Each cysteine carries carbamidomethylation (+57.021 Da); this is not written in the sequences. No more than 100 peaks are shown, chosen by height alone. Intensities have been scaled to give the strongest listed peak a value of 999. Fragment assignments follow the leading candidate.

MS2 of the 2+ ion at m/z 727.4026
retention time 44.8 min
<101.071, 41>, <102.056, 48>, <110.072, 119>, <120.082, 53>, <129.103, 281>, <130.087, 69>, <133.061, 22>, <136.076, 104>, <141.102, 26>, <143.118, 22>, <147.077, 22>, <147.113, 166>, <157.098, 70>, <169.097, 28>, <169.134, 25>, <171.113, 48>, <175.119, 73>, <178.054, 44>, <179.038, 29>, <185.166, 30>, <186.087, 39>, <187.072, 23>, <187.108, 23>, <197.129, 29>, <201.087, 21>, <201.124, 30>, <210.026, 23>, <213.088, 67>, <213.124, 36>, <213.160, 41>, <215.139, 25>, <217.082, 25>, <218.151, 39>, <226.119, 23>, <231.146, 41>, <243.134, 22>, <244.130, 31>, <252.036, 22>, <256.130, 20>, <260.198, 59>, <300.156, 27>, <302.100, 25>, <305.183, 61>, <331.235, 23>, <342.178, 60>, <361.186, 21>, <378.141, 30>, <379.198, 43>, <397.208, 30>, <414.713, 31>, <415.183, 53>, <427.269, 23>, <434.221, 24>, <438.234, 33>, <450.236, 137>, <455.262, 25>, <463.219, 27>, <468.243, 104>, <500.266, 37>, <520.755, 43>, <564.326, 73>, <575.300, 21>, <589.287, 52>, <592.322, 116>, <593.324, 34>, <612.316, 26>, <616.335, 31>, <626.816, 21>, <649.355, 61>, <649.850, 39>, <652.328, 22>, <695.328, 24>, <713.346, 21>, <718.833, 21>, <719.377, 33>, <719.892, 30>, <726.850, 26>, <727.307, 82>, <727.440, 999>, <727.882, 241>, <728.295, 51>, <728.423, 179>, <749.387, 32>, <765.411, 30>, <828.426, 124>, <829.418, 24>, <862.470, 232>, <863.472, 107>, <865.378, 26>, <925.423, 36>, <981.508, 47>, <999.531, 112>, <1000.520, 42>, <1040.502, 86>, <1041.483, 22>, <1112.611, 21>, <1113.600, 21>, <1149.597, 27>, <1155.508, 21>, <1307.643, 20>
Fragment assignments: y1 at 147.11; y2 at 218.15; y3 at 305.18; y4 at 434.22; y6 at 652.33; y7 at 765.41; y8 at 862.47; y9 at 999.53; y9²⁺ at 500.27; y10 at 1112.61; y12²⁺ at 649.36; b2 at 157.10; b4 at 342.18; b5 at 455.26; b6 at 592.32; b11 at 1149.60; b11²⁺ at 575.30; y1-NH3 at 130.09; y2-NH3 at 201.12; y9-H2O at 981.51; y11-NH3²⁺ at 612.32; b5-NH3 at 438.23; a2 at 129.10; a5 at 427.27; a6 at 564.33; Imm-Q at 101.07; Imm-E at 102.06; Imm-H at 110.07; Imm-F at 120.08; b6 isotope at 593.32; y12²⁺ isotope at 649.85; y8 isotope at 863.47
Leading candidate: GVGQIHPIFAESAK
Chance of being right: 90%
Molecular formula: C66H104N18O19 | Precursor mass error: +12.5 ppm | Bond coverage: 10 of 13 | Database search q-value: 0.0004 | Precursor neutral mass: 1452.791 Da

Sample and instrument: Protein cleavage by trypsin. Spectra were recorded on Q Exactive using HCD fragmentation.